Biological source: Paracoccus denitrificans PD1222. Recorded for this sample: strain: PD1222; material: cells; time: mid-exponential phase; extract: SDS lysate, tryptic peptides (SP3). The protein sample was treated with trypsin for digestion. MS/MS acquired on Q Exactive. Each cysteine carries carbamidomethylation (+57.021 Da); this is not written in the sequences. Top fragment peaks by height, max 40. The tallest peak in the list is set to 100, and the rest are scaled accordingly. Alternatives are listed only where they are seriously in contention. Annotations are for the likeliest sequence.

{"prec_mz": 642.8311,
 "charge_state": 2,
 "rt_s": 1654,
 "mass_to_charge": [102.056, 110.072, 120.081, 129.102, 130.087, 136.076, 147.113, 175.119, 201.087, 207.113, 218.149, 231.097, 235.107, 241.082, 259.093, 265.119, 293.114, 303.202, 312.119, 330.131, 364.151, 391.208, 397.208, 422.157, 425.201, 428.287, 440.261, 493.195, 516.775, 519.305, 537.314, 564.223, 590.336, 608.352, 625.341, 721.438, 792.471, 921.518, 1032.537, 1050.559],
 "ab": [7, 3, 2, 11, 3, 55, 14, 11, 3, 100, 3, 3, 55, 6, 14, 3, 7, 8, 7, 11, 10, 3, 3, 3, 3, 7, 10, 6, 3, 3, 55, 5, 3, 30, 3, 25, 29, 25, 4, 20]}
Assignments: 102.056 E immonium | 110.072 H immonium | 129.102 y1-H2O | 130.087 y1-NH3 | 136.076 Y immonium | 147.113 y1 | 201.087 int(EA) | 207.113 a2 | 231.097 int(EE-CO) | 235.107 b2 | 241.082 int(EE-H2O) | 259.093 int(EE) | 265.119 int(YE-CO) | 293.114 int(YE) | 303.202 y3 | 312.119 int(EEA-H2O) | 330.131 int(EEA) | 364.151 b3 | 391.208 int(PHGV) | 422.157 int(YEE) | 440.261 y4 | 493.195 b4 | 516.775 y10-H2O(2+) | 537.314 y5 | 564.223 b5 | 608.352 y6 | 721.438 y7 | 792.471 y8 | 921.518 y9 | 1032.537 y10-H2O | 1050.559 y10
Potential peptides: {"AYEEALAPHGVK": "99%"}
Mods: none
Molecular formula: C58H89N15O18
Monoisotopic mass: 1283.6510 Da
Error: -2.6 ppm
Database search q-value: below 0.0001
Protein's organism: Paracoccus denitrificans
Observed mass: 1283.648 Da
Order not fixed by the main ion series: A1-Y2, G10-V11